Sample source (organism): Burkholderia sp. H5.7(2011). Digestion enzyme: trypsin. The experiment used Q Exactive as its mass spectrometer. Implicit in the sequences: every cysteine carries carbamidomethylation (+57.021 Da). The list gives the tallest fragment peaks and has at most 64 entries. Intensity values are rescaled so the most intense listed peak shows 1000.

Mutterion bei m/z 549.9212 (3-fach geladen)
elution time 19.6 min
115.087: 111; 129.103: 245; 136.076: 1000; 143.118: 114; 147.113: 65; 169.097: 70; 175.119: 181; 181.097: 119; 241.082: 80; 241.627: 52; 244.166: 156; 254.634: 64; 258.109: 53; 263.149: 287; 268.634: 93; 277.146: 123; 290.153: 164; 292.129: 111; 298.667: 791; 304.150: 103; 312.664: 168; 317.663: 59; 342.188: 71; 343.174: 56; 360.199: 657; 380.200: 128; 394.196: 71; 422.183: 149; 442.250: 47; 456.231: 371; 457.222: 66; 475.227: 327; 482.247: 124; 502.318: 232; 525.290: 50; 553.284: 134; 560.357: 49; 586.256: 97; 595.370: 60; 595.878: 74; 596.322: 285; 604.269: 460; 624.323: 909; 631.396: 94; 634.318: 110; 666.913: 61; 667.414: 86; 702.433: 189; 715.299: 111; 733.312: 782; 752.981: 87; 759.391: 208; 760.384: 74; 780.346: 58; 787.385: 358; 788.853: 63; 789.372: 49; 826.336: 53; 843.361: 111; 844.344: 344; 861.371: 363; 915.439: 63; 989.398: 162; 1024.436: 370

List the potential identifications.
1. AGGRNPAYQEEDGQR (0.99)

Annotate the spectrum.
m/z 136.076: immonium Y
m/z 169.097: int PA
m/z 175.119: y1
m/z 258.109: int QE
m/z 268.634: b6-NH3^2
m/z 277.146: b6^2
m/z 292.129: int YQ
m/z 304.150: b7-NH3^2
m/z 312.664: b7^2
m/z 342.188: b4
m/z 343.174: y3-NH3
m/z 360.199: y3
m/z 394.196: b8^2
m/z 422.183: y7-H2O^2
m/z 456.231: b5
m/z 475.227: y4
m/z 525.290: a6
m/z 553.284: b6
m/z 586.256: y5-H2O
m/z 596.322: a7
m/z 604.269: y5
m/z 624.323: b7
m/z 715.299: y6-H2O
m/z 733.312: y6
m/z 759.391: a8
m/z 780.346: y14-NH3^2
m/z 787.385: b8
m/z 788.853: y14^2
m/z 843.361: y7-H2O
m/z 844.344: y7-NH3
m/z 861.371: y7
m/z 915.439: b9
m/z 1024.436: y8